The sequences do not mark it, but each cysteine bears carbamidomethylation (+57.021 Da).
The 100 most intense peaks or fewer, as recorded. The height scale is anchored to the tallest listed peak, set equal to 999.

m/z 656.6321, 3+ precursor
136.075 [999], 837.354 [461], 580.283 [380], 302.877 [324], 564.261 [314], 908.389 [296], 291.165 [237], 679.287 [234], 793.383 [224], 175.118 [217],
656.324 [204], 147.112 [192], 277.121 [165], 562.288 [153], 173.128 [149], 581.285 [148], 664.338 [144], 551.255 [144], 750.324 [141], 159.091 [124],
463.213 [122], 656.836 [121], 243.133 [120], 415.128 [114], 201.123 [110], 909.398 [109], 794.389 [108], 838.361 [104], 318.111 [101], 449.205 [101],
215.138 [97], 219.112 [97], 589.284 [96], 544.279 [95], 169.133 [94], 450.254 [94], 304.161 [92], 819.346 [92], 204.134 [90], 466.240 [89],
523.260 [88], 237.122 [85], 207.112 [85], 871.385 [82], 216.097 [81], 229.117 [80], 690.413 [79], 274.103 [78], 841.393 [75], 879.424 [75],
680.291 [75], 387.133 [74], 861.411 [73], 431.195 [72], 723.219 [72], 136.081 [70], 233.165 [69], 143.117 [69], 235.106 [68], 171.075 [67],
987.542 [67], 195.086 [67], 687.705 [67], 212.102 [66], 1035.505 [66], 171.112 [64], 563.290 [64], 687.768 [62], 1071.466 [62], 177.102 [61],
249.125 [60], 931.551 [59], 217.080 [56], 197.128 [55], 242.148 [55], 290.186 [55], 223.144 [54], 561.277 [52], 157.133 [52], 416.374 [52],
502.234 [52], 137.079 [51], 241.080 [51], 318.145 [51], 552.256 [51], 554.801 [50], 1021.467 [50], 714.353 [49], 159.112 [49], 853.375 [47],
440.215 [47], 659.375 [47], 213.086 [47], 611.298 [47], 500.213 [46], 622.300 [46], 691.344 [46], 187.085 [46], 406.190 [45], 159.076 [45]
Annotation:
  136.08 imm(Y)
  837.35 y9
  564.26 y6
  908.39 y10
  291.17 y3
  679.29 y7
  147.11 y1
  277.12 b2
  562.29 b5
  750.32 y8
  463.21 y5
  909.40 y10 isotope
  838.36 y9 isotope
  449.21 b4
  544.28 b5-H2O
  819.35 y9-H2O
  204.13 y2
  274.10 SAD internal
  879.42 b8-H2O
  680.29 y7 isotope
  431.20 b4-H2O
  195.09 y4-NH3++
  563.29 b5 isotope
  249.13 a2
  137.08 imm(Y) isotope
  691.34 b6-H2O
  406.19 y4
Likeliest peptide: LM[Dioxidation]ATLFSTYASADTGDSGK, probability 0.85
Formula: C83H130N20O33S | Calculated monoisotopic mass: 1966.8830 Da | Share of listed intensity explained: 41% | Backbone bonds with an ion: 13 of 18 | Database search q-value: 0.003 | Protein: Myosin-6 (Myh6, Q02566) | Position in protein: 617-635 | Observed mass: 1966.874 Da | Order not shown by the fragments: L1-M2, A3-T4, F6-Y9

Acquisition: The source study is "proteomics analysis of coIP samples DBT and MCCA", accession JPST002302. Biological source: Mus musculus. Conditions of this sample: genotype: wild type; treatment: anti-MCCA antibody pull-down. Digest: trypsin. MS instrument: Q Exactive | fragmentation: HCD.